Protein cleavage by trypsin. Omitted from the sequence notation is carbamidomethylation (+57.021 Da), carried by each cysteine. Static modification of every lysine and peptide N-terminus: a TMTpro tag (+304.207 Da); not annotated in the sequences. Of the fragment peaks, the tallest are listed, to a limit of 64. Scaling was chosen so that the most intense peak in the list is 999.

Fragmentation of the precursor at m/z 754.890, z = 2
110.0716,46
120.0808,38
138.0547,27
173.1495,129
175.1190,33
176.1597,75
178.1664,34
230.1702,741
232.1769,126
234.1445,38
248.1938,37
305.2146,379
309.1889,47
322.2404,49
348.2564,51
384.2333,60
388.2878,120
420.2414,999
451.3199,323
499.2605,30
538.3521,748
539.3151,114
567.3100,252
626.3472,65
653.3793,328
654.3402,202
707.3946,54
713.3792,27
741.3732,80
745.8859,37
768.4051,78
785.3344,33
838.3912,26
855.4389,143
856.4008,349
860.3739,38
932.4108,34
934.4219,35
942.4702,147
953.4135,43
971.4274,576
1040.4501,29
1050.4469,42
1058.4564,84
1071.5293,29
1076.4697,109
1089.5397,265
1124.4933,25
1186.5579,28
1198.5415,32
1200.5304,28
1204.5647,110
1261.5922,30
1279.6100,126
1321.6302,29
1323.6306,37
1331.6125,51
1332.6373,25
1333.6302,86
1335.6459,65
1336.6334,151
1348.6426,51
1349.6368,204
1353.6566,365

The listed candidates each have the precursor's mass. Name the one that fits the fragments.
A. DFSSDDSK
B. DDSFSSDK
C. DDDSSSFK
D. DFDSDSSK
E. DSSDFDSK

DFSSDDSK, labeled A. b and y ions that find a matching peak: 14 for A, 6 for B, 4 for C, 8 for D and 8 for E.

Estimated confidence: confident
Fragment annotation:
F immonium: 120.08
whole tag: 305.21
b1: 420.24
y1: 451.32
y2: 538.35
a2: 539.32
b2: 567.31
a3: 626.35
y3: 653.38
b3: 654.34
a4: 713.38
b4: 741.37
prec-H2O(2+): 745.89
y4: 768.41
b5-H2O: 838.39
y5: 855.44
b5: 856.40
y6: 942.47
b6-H2O: 953.41
b6: 971.43
b7-H2O: 1040.45
b7: 1058.46
y7-H2O: 1071.53
y7: 1089.54